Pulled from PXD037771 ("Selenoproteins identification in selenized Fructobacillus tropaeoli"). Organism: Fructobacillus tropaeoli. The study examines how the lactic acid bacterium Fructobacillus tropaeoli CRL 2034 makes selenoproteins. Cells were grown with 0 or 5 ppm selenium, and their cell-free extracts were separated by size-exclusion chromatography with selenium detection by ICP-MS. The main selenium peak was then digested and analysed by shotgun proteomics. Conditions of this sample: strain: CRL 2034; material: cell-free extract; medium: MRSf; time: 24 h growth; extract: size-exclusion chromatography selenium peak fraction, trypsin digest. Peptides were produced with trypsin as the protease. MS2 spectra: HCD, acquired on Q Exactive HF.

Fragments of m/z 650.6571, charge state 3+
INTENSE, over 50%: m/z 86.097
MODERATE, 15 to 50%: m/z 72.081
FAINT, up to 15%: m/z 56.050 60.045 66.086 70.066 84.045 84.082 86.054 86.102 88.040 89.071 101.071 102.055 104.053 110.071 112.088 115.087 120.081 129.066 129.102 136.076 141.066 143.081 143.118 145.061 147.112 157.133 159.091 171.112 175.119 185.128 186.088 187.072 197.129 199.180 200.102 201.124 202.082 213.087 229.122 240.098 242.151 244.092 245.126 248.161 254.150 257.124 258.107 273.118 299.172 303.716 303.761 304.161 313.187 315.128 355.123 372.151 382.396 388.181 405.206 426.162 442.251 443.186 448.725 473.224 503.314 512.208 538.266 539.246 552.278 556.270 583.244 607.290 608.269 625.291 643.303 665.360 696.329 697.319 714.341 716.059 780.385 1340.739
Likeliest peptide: QQDALSALSGGAADLFTER
Confidence: very high
Elemental formula: C82H132N24O31
Calculated mass: 1948.9490 Da
Precursor mass error: +0.2 ppm
Explained intensity: 71%
Backbone bonds with an ion: 12 of 18
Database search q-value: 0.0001
Protein match: Protein-export membrane protein SecG (FTRO_0060180, A0A3F3H4A4)
Residues: 27-45
Precursor neutral mass: 1948.949 Da
Residues the ladder does not order: L8-A13
What each peak is: imm(S) 60.05, imm(E-18) 84.05, imm(L/I) 86.10, imm(D) 88.04, a1 101.07, imm(E) 102.06, imm(R-17) 112.09, int. AA-28 115.09, imm(F) 120.08, int. GA 129.07, int. AA 143.08, int. SG 145.06, int. AL-28 157.13, y1 175.12, int. AL 185.13, int. GGA 186.09, int. DA 187.07, int. GAA 200.10, int. LS 201.12, int. SGG 202.08, b2-17 240.10, int. QD 244.09, b2 257.12, int. AAD 258.11, int. SGGA 273.12, y2 304.16, int. QDA 315.13, b3-17 355.12, b3 372.15, y3-17 388.18, y3 405.21, b4-17 426.16, b4 443.19, b5-18 538.27, b5-17 539.25, y4 552.28, b5 556.27, b6-18 625.29, b6 643.30, y5 665.36, b7-18 696.33, b7-17 697.32, b7 714.34, y6 780.39